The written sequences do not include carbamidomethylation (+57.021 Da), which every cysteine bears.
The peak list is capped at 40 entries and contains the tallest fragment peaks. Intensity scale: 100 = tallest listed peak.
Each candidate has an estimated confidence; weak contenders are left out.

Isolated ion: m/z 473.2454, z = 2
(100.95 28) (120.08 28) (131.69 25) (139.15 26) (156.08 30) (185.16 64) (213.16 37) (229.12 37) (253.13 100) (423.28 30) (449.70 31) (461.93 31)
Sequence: LVGEFFPH (prob. 0.55)
Measured neutral mass: 944.476 Da
Labelled peaks: 120.08: immonium F, 156.08: y1, 185.16: a2, 213.16: b2, 253.13: y2

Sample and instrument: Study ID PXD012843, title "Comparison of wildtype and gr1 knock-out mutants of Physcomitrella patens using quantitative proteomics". The sample analysed here came from Physcomitrium patens. 15N metabolic labelling of protonema, mill homogenisation, SDS extraction, FASP tryptic digestion; nanoLC C18 50 cm gradient on Q Exactive Plus, positive mode, top-12 HCD data-dependent acquisition. Experimental condition: material: protonema; treatment: high light; time: 1 h; mixed genotypes: wild type background (plastid roGFP2 sensor line) and gr1 knockout. Proteolytic enzyme: trypsin. Peptide fragmentation: HCD.